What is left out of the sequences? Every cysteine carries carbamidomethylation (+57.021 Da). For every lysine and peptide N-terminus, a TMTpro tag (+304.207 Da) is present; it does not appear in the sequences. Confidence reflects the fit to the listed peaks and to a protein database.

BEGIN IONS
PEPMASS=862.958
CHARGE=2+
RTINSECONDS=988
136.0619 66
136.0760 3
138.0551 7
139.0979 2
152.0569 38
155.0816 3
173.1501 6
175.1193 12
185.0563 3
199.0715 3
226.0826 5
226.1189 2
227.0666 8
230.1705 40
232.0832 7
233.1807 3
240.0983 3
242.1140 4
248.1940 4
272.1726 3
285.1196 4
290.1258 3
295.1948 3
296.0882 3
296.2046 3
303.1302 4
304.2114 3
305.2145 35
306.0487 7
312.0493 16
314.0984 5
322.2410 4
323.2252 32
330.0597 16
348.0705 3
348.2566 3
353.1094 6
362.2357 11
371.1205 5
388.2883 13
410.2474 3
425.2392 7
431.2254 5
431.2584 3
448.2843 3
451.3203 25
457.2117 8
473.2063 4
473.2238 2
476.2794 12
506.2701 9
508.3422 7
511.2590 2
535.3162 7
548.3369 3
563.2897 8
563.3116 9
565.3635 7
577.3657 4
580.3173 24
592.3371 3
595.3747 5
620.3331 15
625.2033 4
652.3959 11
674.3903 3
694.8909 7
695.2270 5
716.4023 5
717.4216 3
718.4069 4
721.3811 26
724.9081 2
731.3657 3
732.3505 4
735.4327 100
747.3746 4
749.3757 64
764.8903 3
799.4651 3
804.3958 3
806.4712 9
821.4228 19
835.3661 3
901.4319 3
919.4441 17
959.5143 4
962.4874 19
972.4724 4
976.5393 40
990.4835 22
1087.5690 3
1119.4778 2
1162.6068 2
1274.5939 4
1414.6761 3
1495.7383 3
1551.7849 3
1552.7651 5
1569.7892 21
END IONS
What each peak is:
| m/z | ion |
|---|---|
| 451.3203 | y1 |
| 565.3635 | y2 |
| 735.4327 | y4 |
| 806.4712 | y5 |
| 976.5393 | y7 |
| 1162.6068 | y9 |
| 362.2357 | b1 |
| 476.2794 | b2 |
| 563.3116 | b3 |
| 620.3331 | b4 |
| 749.3757 | b5 |
| 919.4441 | b7 |
| 990.4835 | b8 |
| 1274.5939 | b11 |
| 548.3369 | y2-NH3 |
| 717.4216 | y4-H2O |
| 718.4069 | y4-NH3 |
| 959.5143 | y7-NH3 |
| 1087.5690 | y8-H2O |
| 731.3657 | b5-H2O |
| 732.3505 | b5-NH3 |
| 901.4319 | b7-H2O |
| 972.4724 | b8-H2O |
| 448.2843 | a2 |
| 535.3162 | a3 |
| 592.3371 | a4 |
| 721.3811 | a5 |
| 962.4874 | a8 |
| 242.1140 | int(P[Oxidation]GA) |
| 285.1196 | int(P[Oxidation]GN) |
| 305.2145 | tag ion |
Hits: {"GNSGEP[Oxidation]GAP[Oxidation]GNK": "favoured"}
Observed mass: 1723.901 Da

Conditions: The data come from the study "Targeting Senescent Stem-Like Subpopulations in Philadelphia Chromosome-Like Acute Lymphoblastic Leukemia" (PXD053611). Taxonomy: Mus musculus. Conditions of this sample: run type: fraction series; material: leukemia cells from xenograft; health: CRLF2-rearranged Ph-like B-cell acute lymphoblastic leukemia; treatment: ruxolitinib in vivo; extract: TiO2 phosphopeptide enrichment; mixed channels: ruxolitinib 0, 3, 7, 28, 56 days in two xenograft models; fraction: 20. The digesting enzyme was trypsin. MS/MS on Q Exactive HF, fragmentation by HCD.